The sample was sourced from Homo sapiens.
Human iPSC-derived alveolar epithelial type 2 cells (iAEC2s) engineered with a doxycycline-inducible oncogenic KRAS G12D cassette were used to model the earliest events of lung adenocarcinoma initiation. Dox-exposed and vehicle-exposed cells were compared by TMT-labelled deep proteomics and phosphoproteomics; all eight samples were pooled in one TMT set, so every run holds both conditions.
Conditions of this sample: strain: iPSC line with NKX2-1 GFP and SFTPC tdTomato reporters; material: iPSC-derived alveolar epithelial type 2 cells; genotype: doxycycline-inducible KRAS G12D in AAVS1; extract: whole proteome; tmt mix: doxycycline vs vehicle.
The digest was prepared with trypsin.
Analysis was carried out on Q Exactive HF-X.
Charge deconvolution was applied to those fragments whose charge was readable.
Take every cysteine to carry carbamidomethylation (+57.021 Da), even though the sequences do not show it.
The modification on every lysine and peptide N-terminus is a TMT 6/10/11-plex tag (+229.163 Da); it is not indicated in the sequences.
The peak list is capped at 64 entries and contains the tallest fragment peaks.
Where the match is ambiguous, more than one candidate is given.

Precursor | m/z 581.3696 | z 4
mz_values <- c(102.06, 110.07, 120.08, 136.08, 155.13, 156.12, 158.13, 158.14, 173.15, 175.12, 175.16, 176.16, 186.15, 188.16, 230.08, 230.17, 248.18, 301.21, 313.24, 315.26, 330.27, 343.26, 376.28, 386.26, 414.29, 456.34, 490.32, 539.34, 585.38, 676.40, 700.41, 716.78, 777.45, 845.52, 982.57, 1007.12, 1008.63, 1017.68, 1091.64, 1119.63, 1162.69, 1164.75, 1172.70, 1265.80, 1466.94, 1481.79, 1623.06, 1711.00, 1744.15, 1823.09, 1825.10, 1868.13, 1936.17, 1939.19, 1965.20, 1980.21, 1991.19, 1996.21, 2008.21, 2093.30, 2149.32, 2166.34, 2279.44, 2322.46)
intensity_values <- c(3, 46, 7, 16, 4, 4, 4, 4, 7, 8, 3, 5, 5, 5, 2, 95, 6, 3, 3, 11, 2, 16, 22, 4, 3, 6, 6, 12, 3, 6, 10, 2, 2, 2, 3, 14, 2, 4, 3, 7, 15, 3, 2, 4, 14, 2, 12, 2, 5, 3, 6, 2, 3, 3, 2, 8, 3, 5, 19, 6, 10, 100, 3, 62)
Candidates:
  IIEDKTFGLKNK 99%
Mods: only the fixed ones; Molecular formula: C96[13C]16H188N20[15N]4O27; Calculated mass: 2321.4494 Da; Precursor error: -0.0 ppm; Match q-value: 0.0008; Source protein: Zinc finger CCCH domain-containing protein 15 (ZC3H15, Q8WU90); Neutral mass: 2321.449 Da
Marked peaks: 376.28 y1, 490.32 y2, 1017.68 y5, 1164.75 y6, 1265.80 y7, 1623.06 y8, 1980.21 y11, 343.26 b1, 456.34 b2, 585.38 b3, 700.41 b4, 315.26 a1, 2322.46 precursor, 102.06 E immonium, 120.08 F immonium, 230.17 cleaved tag